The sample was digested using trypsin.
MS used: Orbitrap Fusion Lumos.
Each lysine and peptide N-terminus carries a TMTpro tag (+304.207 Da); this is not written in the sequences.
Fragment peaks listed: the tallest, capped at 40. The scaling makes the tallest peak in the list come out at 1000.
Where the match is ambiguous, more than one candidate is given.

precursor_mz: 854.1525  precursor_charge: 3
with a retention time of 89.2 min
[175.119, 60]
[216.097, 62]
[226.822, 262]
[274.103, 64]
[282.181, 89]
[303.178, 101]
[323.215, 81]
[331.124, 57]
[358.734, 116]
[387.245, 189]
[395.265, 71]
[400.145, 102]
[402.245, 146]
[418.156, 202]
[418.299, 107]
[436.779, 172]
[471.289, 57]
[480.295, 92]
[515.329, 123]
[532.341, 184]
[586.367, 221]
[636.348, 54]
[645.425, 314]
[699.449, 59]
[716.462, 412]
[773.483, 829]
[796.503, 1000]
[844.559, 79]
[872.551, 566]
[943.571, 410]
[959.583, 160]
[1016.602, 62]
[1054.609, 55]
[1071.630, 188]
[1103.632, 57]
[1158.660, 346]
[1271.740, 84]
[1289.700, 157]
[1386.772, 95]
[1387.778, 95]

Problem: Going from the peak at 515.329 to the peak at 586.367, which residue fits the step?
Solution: The gap comes to 71.038. The residue that fits is alanine (A), residue mass 71.037.

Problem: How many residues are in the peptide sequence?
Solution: Residues: 22.

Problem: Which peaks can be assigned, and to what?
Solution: 175.119 y1; 303.178 y2; 402.245 y3; 515.329 y4; 586.367 y5; 699.449 y6; 796.503 y7; 943.571 y8; 1071.630 y9; 1158.660 y10; 1271.740 y11; 1386.772 y12; 418.299 b1; 532.341 b2; 645.425 b3; 716.462 b4; 773.483 b5; 872.551 b6; 959.583 b7; 1016.602 b8; 1103.632 b9; 1289.700 b11; 1054.609 y9-NH3; 844.559 a6; 216.097 internal SQ; 274.103 internal SAD; 282.181 internal PIA; 331.124 internal GSAD; 395.265 internal PIAL; 1387.778 y12 13C

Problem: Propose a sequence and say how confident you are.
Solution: LNLAGVSGSADLSQFPIALVQR (confident, 99%)